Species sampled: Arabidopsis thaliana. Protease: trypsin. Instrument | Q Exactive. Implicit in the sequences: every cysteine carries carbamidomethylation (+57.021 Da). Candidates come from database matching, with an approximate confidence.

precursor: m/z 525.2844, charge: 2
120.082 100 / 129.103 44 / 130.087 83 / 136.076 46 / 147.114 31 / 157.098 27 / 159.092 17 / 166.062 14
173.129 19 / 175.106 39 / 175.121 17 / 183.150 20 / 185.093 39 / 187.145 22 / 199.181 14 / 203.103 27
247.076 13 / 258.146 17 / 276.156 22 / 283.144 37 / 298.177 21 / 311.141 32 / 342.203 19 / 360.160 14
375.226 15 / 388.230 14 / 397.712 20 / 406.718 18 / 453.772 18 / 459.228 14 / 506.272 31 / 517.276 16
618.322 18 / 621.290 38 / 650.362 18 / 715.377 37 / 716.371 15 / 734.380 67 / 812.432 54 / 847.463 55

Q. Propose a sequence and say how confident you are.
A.
  TTLLDMVEK [confident, 99%]

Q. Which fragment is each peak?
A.
130.087 → y1-NH3
734.380 → y6
847.463 → y7
129.103 → y1-H2O
185.093 → b2-H2O
175.106 → a2
621.290 → y5
147.114 → y1
506.272 → y4
203.103 → b2
276.156 → y2
298.177 → b3-H2O
342.203 → int LLD
258.146 → y2-H2O
716.371 → y6-H2O
375.226 → y3
360.160 → int LDM
459.228 → int LDMV
247.076 → int DM

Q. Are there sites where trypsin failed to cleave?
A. Count: 0.